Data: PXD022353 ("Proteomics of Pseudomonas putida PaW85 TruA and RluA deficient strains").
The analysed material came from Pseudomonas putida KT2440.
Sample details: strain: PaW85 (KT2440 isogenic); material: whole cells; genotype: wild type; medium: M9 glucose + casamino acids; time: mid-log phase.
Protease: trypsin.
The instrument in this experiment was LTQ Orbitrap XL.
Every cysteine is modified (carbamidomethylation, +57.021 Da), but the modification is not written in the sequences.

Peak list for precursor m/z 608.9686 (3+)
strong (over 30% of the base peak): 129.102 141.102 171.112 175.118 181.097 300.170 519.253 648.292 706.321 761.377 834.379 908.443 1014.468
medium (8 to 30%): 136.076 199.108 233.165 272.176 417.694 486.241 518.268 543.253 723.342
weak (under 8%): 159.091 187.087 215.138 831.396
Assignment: LWFASNPTFIESAGER
Reliability: 0.50
Lower-ranked matches: LWFASNPTFLESAGER 0.50
The I/L forms fit the peaks equally well.
Measured neutral mass: 1823.884 Da
Assignments for the first candidate:
  159.091 imm(W)
  171.112 int PT-CO
  175.118 y1
  181.097 y3(2+)
  199.108 int PT
  272.176 a2
  300.170 b2
  519.253 y5
  648.292 y6
  761.377 y7
  908.443 y8